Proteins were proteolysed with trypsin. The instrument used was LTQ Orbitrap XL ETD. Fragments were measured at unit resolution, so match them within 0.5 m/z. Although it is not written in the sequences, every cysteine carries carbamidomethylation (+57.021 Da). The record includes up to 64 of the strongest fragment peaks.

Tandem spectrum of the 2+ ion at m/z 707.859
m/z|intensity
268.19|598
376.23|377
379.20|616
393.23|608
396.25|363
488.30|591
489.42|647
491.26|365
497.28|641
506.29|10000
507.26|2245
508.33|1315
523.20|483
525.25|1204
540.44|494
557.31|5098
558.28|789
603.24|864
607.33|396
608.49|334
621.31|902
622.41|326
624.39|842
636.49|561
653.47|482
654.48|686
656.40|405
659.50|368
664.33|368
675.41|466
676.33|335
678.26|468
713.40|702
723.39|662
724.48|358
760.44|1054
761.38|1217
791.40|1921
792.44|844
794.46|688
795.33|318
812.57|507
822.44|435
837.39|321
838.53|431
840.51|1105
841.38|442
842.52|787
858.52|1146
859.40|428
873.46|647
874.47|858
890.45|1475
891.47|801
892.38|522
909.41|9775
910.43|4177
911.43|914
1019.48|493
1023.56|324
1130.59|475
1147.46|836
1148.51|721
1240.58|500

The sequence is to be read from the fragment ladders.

A precursor at m/z 707.859 with charge 2+ means a neutral mass of 1413.703 Da.

y series read C-terminus first; origin at water plus a proton (19.018):
y? 393.23: +374.21 = a gap of unknown composition
y? 506.29: +113.06 = L/I
y? 621.31: +115.02 = D
y? 791.40: +170.09 = a gap that could be A + V, or G + L/I
y? 890.45: +99.05 = V
y? 1019.48: +129.03 = E
y? 1147.46: +127.98 = K/Q
Going from the last y ion to the whole peptide (MH+): 267.25 = a gap of unknown composition

Starting from a proton (1.007), the b series reads from the N-terminus:
b? 268.19: +267.18 = a gap of unknown composition
b? 525.25: +257.06 = a gap that could be A + W, or C(+57.02) + P, or E + K/Q, or R + T
b? 624.39: +99.14 = V
b? 723.39: +99.00 = V
b? 794.46: +71.07 = A
b? 909.41: +114.95 = D
b? 1240.58: +331.17 = a gap of unknown composition
Between the last b ion and the whole peptide (MH+ - H2O): 156.12 = R

From b 1240.58, y 393.23 and the neutral mass: 218.09 = a gap that could be A + F, or A + M(+15.99), or M + S

These steps get as far as <267.18>(K/Q)EVVADL<218.09>R, leaving the gaps open. Mass does not tell L from I, so L stands for either.

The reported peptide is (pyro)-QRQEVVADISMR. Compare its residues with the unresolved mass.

(pyro)-QR accounts for the 267.18 gap (calc. 267.133).
SM accounts for the 218.09 gap (calc. 218.073).
Calculated mass 1413.703 Da; observed 1413.703 Da.

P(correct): 99%
Marked peaks:
268.19 b2
376.23 y3-NH3
379.20 b3-NH3
393.23 y3
488.30 y4-H2O
497.28 a4
506.29 y4
525.25 b4
603.24 y5-H2O
607.33 b5-NH3
621.31 y5
622.41 y5 isotope
624.39 b5
675.41 y6-NH3
723.39 b6
724.48 b6 isotope
791.40 y7
792.44 y7 isotope
794.46 b7
795.33 b7 isotope
873.46 y8-NH3
890.45 y8
909.41 b8
910.43 b8 isotope
1019.48 y9
1130.59 y10-NH3
1147.46 y10
1148.51 y10 isotope
1240.58 b11